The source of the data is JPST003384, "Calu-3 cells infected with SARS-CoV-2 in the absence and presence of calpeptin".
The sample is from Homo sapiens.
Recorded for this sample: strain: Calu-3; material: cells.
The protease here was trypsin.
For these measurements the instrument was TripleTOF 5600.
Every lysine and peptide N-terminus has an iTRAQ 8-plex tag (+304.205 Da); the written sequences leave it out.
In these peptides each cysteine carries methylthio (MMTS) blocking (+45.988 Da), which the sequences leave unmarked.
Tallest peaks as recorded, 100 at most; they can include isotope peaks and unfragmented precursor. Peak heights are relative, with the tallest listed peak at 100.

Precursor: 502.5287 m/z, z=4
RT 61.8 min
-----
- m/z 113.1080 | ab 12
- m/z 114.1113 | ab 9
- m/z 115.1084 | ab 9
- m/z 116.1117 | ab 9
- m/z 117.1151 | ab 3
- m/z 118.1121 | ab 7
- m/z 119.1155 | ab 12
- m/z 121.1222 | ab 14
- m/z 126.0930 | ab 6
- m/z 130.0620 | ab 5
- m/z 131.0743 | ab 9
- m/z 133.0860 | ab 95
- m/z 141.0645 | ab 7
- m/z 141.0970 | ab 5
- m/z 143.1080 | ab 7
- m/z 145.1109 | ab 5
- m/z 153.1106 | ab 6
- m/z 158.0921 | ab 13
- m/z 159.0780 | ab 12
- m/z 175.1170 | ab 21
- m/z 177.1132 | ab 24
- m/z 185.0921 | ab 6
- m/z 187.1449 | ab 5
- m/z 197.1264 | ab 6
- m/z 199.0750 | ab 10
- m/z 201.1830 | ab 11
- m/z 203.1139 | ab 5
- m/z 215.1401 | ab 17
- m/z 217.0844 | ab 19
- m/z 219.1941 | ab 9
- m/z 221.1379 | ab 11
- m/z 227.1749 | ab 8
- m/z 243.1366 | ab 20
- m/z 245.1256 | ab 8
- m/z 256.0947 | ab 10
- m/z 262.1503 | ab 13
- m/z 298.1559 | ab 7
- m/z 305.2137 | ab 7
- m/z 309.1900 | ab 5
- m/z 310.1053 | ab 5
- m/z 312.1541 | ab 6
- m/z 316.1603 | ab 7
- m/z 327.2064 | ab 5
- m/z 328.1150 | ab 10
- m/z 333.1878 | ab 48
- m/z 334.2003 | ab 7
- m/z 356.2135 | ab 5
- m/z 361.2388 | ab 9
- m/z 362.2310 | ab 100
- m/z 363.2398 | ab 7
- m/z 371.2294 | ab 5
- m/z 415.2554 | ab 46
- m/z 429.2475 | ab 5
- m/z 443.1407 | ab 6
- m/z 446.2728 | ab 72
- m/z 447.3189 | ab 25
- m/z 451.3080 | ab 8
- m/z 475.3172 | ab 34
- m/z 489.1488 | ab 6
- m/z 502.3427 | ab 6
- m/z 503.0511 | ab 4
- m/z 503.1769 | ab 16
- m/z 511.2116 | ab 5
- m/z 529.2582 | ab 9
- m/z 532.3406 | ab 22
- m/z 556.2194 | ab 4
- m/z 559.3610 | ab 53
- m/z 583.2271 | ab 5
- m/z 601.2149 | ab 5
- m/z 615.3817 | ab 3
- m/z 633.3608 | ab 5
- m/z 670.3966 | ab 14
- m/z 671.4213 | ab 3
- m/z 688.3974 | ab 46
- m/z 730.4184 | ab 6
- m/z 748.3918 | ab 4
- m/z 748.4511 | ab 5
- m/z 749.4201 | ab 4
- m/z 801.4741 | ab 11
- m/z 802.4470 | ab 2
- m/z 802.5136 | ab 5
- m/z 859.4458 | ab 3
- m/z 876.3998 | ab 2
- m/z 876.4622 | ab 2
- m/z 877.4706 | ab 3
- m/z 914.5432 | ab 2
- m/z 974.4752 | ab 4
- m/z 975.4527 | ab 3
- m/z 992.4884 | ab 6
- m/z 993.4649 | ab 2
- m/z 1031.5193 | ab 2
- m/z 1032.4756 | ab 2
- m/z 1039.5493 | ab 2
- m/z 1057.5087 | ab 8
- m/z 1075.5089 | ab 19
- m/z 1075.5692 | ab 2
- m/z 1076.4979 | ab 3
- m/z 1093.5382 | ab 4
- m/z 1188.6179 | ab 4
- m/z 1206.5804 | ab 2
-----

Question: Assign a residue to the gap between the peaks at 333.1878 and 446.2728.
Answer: The residue mass of leucine or isoleucine (L/I) is 113.0841, which matches the gap of 113.0850.

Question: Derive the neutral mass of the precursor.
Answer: The neutral mass is 2006.086 Da, from (m/z − 1.00728) × 4.

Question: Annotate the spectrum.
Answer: [(113.1080, "tag reporter"), (114.1113, "tag reporter"), (115.1084, "tag reporter"), (116.1117, "tag reporter"), (117.1151, "tag reporter"), (118.1121, "tag reporter"), (119.1155, "tag reporter"), (121.1222, "tag reporter"), (141.0645, "int(GT-H2O)"), (158.0921, "y1-NH3"), (159.0780, "int(GT)"), (175.1170, "y1"), (187.1449, "int(TL-CO)"), (197.1264, "int(TL-H2O)"), (215.1401, "int(TL)"), (227.1749, "int(LI)"), (245.1256, "y2-NH3"), (262.1503, "y2"), (305.2137, "whole tag"), (316.1603, "y3-NH3"), (333.1878, "y3"), (362.2310, "b1"), (429.2475, "y4-NH3"), (446.2728, "y4"), (447.3189, "a2"), (475.3172, "b2"), (532.3406, "b3"), (559.3610, "y5"), (615.3817, "b4-H2O"), (670.3966, "y6-H2O"), (688.3974, "y6"), (801.4741, "y7"), (859.4458, "b6-H2O"), (877.4706, "b6"), (974.4752, "b7-H2O"), (992.4884, "b7"), (1075.5089, "b8-H2O"), (1093.5382, "b8"), (1188.6179, "b9-H2O")]

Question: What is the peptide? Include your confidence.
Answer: GLGTDEDTLIEILASR - near certain

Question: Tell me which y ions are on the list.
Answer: y1, y2, y3, y4, y5, y6 and y7.

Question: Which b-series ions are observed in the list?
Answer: b1, b2, b3, b6, b7 and b8.

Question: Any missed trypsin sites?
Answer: None were missed.